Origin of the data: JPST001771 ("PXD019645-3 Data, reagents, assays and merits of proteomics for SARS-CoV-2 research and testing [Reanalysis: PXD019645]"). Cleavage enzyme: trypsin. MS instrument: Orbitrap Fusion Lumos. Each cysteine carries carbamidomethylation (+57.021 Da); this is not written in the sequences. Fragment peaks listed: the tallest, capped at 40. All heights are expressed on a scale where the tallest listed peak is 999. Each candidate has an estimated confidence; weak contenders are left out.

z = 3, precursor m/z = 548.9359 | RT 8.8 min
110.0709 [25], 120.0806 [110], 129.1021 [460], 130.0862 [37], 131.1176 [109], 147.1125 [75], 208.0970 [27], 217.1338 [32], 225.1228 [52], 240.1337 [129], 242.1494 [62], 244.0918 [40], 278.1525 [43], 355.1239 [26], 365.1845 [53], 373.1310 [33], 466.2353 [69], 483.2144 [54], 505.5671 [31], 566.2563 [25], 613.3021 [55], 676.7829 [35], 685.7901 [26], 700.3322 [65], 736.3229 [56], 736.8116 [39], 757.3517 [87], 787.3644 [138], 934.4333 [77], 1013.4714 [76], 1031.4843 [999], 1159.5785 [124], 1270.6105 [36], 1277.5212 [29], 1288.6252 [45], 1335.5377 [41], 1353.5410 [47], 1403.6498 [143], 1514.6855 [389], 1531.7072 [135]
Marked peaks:
* 147.1125 = y1
* 278.1525 = y2
* 365.1845 = y3
* 466.2353 = y4
* 613.3021 = y5
* 700.3322 = y6
* 787.3644 = y7
* 934.4333 = y8
* 1031.4843 = y9
* 1159.5785 = y10
* 1288.6252 = y11
* 1403.6498 = y12
* 1531.7072 = y13
* 242.1494 = b2
* 129.1021 = y1-H2O
* 130.0862 = y1-NH3
* 1013.4714 = y9-H2O
* 1270.6105 = y11-H2O
* 1514.6855 = y13-NH3
* 757.3517 = y13-H2O++
* 225.1228 = b2-NH3
* 244.0918 = int QD
* 566.2563 = int PFSSF
* 120.0806 = imm F
Proposed sequence: IQDEKPFSSFTSMK [confident]
Modifications: none
Elemental formula: C73H113N17O24S
Monoisotopic mass: 1643.7865 Da
Precursor error: -0.4 ppm
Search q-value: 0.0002